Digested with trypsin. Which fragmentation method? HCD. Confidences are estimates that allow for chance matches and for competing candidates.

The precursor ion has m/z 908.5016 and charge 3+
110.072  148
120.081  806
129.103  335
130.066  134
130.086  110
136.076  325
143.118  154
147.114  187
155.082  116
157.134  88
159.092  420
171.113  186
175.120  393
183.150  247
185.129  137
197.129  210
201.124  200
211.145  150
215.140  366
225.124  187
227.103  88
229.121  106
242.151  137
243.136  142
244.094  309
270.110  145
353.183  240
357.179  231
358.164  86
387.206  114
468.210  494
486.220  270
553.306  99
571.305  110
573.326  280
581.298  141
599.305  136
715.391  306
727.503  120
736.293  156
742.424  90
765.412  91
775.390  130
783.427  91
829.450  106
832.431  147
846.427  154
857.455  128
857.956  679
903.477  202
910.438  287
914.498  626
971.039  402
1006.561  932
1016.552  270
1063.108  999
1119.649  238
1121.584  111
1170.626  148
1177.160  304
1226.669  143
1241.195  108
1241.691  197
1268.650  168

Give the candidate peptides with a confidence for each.
ELQDIIAILGLDELSEEDRLLVAR
Confidence in the match: 99%

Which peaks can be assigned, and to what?
143.118 is internal-LG-CO | 157.134 is internal-IA-CO | 171.113 is internal-LG | 175.120 is y(1) | 185.129 is internal-IA | 201.124 is internal-LS | 215.140 is a(2) | 225.124 is b(2)-H2O | 229.121 is internal-DI | 242.151 is internal-LQ | 243.136 is b(2) | 244.094 is internal-QD | 353.183 is b(3)-H2O | 357.179 is internal-LQD | 358.164 is internal-LDE | 468.210 is b(4)-H2O | 486.220 is b(4) | 581.298 is b(5)-H2O | 599.305 is b(5) | 715.391 is y(12)++ | 727.503 is y(6) | 765.412 is b(7)-H2O | 783.427 is b(7) | 829.450 is y(14)++ | 857.956 is y(15)++ | 914.498 is y(16)++ | 971.039 is y(17)++ | 1006.561 is y(18)++ | 1063.108 is y(19)++ | 1119.649 is y(20)++ | 1170.626 is y(10)-NH3 | 1177.160 is y(21)++ | 1241.195 is y(22)++ | 1241.691 is y(22)++ 13C

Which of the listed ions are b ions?
b2, b4, b5 and b7.

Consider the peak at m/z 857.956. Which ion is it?
m/z 857.956 is due to y(15)++, that is, the last 15 residues (GLDELSEEDRLLVAR), charge 2+.

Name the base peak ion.
m/z 1063.108 is assigned as y(19)++, that is, the last 19 residues (IAILGLDELSEEDRLLVAR), charge 2+.